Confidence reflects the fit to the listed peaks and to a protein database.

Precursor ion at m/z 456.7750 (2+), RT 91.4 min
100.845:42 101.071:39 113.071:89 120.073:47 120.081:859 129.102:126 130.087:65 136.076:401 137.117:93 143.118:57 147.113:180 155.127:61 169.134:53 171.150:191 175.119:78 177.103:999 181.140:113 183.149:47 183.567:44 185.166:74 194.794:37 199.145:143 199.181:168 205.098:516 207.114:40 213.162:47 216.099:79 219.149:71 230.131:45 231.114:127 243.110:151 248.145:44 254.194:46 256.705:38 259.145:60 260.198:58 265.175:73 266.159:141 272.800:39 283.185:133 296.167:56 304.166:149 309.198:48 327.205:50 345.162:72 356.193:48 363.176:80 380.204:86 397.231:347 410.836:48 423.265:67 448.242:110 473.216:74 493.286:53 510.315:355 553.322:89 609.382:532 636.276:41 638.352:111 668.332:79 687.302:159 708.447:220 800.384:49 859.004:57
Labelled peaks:
101.071,imm Q
120.081,imm F
137.117,y1-H2O
155.127,y1
171.150,internal VV-CO
177.103,a2
185.166,internal VI-CO
199.145,internal VV
205.098,b2
213.162,internal VI
243.110,internal NQ
265.175,y2-H2O
266.159,y2-NH3
283.185,y2
304.166,b3
327.205,internal VIN
356.193,internal INQ
380.204,y3-NH3
397.231,y3
493.286,y4-NH3
510.315,y4
609.382,y5
708.447,y6
Plausible peptides:
1. GFVVINQK(+8), 99%
Modified residues: a heavy SILAC label on K8; Elemental formula: C36[13C]6H69N9[15N]2O11; Calculated mass: 911.5320 Da; Mass error: +3.8 ppm; Order not fixed by the main ion series: G1-F2

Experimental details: Taxonomy: Homo sapiens. Sample conditions: strain: MKN-74; material: cells; health: stomach cancer; fraction: fraction 7. enzyme=trypsin. Acquisition: HCD on Q Exactive.